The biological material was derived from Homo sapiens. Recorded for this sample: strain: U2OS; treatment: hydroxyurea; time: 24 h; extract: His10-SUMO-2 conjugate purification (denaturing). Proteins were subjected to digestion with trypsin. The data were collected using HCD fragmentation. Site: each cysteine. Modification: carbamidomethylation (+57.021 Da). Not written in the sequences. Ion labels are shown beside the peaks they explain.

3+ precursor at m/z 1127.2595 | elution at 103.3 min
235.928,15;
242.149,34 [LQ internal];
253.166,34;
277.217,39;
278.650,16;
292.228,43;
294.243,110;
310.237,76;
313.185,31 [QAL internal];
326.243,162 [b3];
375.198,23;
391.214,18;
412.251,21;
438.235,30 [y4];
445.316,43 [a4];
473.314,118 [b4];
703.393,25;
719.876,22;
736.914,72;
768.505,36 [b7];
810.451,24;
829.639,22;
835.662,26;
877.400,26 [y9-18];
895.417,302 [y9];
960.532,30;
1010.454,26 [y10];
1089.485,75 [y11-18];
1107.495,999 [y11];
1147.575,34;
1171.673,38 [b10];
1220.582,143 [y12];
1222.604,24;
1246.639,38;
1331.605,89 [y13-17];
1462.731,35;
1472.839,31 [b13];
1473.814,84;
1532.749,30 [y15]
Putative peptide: VLIFPVVQQFTEAFVQALQIPDGPTSDSGFK with an M+1 precursor
ID confidence: probable
Modifications: none; Formula: C158H240N36O46; Theoretical neutral mass: 3377.7547 Da; Matched intensity: 73%; Cleavages seen: 11 of 30; Observed mass: 3378.757 Da (M+1 peak)